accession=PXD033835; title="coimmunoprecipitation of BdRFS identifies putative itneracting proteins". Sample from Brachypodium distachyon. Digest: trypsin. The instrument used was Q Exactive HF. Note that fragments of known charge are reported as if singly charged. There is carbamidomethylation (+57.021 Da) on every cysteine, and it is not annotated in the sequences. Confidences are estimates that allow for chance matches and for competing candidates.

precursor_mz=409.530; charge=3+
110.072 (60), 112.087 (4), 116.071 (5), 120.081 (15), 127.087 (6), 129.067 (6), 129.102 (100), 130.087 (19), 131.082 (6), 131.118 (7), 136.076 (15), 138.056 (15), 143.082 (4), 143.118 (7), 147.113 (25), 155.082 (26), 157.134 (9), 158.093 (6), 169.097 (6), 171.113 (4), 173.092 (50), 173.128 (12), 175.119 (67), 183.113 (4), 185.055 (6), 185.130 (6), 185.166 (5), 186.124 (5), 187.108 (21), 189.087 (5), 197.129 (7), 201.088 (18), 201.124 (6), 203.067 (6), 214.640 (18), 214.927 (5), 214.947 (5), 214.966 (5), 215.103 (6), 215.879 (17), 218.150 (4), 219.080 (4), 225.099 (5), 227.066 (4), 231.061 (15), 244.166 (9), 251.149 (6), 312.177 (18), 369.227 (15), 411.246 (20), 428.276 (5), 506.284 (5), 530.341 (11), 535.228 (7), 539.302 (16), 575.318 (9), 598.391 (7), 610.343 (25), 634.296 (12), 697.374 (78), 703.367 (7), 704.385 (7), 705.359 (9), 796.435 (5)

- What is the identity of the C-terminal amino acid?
  R (arginine).

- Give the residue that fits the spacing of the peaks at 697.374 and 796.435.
  Difference 99.061, in line with valine (V) (residue mass 99.068).

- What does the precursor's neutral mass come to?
  The value is 1225.568 Da, the product of (m/z − 1.00728) and 3.

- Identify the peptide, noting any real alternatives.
  AEDDVSAQVHR
Est. probability: 0.99
Next best: none in contention

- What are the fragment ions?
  [(175.12, "y1+ +R"), (312.18, "y2+ +H"), (411.25, "y3+ +V"), (539.30, "y4+ +Q"), (610.34, "y5+ +A"), (697.37, "y6+ +S"), (796.44, "y7+ +V"), (201.09, "b2+ +AE"), (158.09, "y1-NH3+"), (173.09, "a2+"), (110.07, "immonium H"), (112.09, "immonium R-NH3")]

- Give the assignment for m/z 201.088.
  m/z 201.088: b2+, the first 2 residues (AE), charge 1+.